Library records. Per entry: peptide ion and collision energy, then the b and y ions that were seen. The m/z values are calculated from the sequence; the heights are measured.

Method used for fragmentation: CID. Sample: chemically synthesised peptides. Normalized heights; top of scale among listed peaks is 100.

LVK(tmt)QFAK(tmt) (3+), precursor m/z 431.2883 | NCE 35
1) 188.642 , 2 <y1++>
2) 213.160 , 10 <b2>
3) 224.160 , 1 <y2++>
4) 285.712 , 13 <b3++>
5) 297.694 , 4 <y3++>
6) 349.742 , 23 <b4++>
7) 361.724 , 8 <y4++>
8) 376.276 , 44 <y1>
9) 423.276 , 74 <b5++>
10) 447.313 , 100 <y2>
11) 458.795 , 13 <b6++>
12) 540.352 , 84 <y5++>
13) 570.418 , 26 <b3>
14) 589.887 , 4 <y6++>
15) 594.381 , 30 <y3>
16) 698.476 , 3 <b4>
17) 722.440 , 3 <y4>

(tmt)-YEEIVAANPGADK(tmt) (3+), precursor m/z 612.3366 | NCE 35
1) 358.711 , 100 <y5++>
2) 376.276 , 32 <y1>
3) 393.234 , 4 <b1>
4) 415.732 , 31 <y6++>
5) 451.251 , 5 <y7++>
6) 486.769 , 7 <y8++>
7) 491.303 , 34 <y2>
8) 522.276 , 4 <b2>
9) 536.303 , 4 <y9++>
10) 562.340 , 40 <y3>
11) 592.845 , 17 <y10++>
12) 619.361 , 24 <y4>
13) 651.319 , 5 <b3>
14) 716.414 , 93 <y5>
15) 721.888 , 9 <y12++>
16) 764.403 , 30 <b4>
17) 830.457 , 17 <y6>
18) 863.471 , 27 <b5>
19) 901.494 , 3 <y7>
20) 934.508 , 13 <b6>
21) 1005.545 , 26 <b7>
22) 1119.588 , 38 <b8>

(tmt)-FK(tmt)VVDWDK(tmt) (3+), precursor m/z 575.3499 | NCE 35
1) 367.752 , 8 <b2++>
2) 376.276 , 26 <y1>
3) 377.239 , 6 <b1>
4) 417.286 , 16 <b3++>
5) 466.820 , 21 <b4++>
6) 491.303 , 5 <y2>
7) 524.334 , 100 <b5++>
8) 617.373 , 4 <b6++>
9) 674.887 , 27 <b7++>
10) 677.382 , 48 <y3>
11) 792.409 , 13 <y4>
12) 833.565 , 1 <b3>
13) 891.477 , 8 <y5>
14) 990.546 , 2 <y6>
15) 1047.660 , 3 <b5>

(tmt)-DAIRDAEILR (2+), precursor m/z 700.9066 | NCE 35
1) 288.203 , 1 <y2>
2) 345.197 , 6 <b1>
3) 400.727 , 2 <b5++>
4) 401.287 , 19 <y3>
5) 416.234 , 3 <b2>
6) 500.767 , 3 <b7++>
7) 529.318 , 100 <b3>
8) 530.330 , 2 <y4>
9) 557.309 , 4 <b8++>
10) 601.367 , 43 <y5>
11) 613.851 , 10 <b9++>
12) 685.419 , 10 <b4>
13) 716.394 , 20 <y6>
14) 800.446 , 30 <b5>
15) 871.484 , 1 <b6>
16) 1000.526 , 15 <b7>
17) 1056.616 , 6 <y9>
18) 1113.610 , 4 <b8>
19) 1226.694 , 16 <b9>

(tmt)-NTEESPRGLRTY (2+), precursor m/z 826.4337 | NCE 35
1) 344.213 , 10 <b1>
2) 439.230 , 3 <y3>
3) 445.261 , 10 <b2>
4) 475.264 , 4 <y8++>
5) 522.270 , 4 <b7++>
6) 539.786 , 5 <y9++>
7) 552.314 , 6 <y4>
8) 574.303 , 57 <b3>
9) 604.307 , 2 <y10++>
10) 607.322 , 5 <b9++>
11) 609.336 , 42 <y5>
12) 654.831 , 19 <y11++>
13) 685.373 , 77 <b10++>
14) 703.346 , 100 <b4>
15) 735.897 , 52 <b11++>
16) 765.437 , 8 <y6>
17) 790.378 , 28 <b5>
18) 862.489 , 18 <y7>
19) 887.431 , 4 <b6>
20) 949.521 , 80 <y8>
21) 1043.532 , 31 <b7>
22) 1078.564 , 35 <y9>
23) 1100.553 , 4 <b8>
24) 1207.607 , 4 <y10>
25) 1213.637 , 5 <b9>
26) 1308.654 , 4 <y11>

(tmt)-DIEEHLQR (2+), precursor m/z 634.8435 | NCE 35
1) 277.164 , 3 <y4++>
2) 303.178 , 5 <y2>
3) 345.197 , 45 <b1>
4) 416.262 , 8 <y3>
5) 427.216 , 34 <b5++>
6) 458.281 , 15 <b2>
7) 462.749 , 2 <y7++>
8) 483.758 , 19 <b6++>
9) 547.788 , 25 <b7++>
10) 553.320 , 100 <y4>
11) 587.324 , 64 <b3>
12) 682.363 , 43 <y5>
13) 716.366 , 91 <b4>
14) 811.406 , 17 <y6>
15) 853.425 , 32 <b5>
16) 924.490 , 38 <y7>
17) 966.509 , 24 <b6>
18) 1094.568 , 33 <b7>

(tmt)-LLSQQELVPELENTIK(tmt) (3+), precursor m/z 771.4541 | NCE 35
1) 343.254 , 12 <b1>
2) 376.276 , 84 <y1>
3) 456.338 , 13 <b2>
4) 473.792 , 18 <y6++>
5) 489.360 , 57 <y2>
6) 538.313 , 2 <y7++>
7) 543.370 , 14 <b3>
8) 586.840 , 68 <y8++>
9) 590.407 , 12 <y3>
10) 636.374 , 8 <y9++>
11) 671.429 , 17 <b4>
12) 692.916 , 10 <y10++>
13) 704.450 , 22 <y4>
14) 757.437 , 42 <y11++>
15) 799.488 , 5 <b5>
16) 821.467 , 4 <y12++>
17) 833.493 , 18 <y5>
18) 885.496 , 5 <y13++>
19) 928.530 , 20 <b6>
20) 946.577 , 4 <y6>
21) 985.554 , 4 <y15++>
22) 1041.614 , 18 <b7>
23) 1075.620 , 2 <y7>
24) 1140.683 , 100 <b8>
25) 1172.672 , 48 <y8>
26) 1366.778 , 2 <b10>
27) 1384.825 , 7 <y10>
28) 1479.862 , 2 <b11>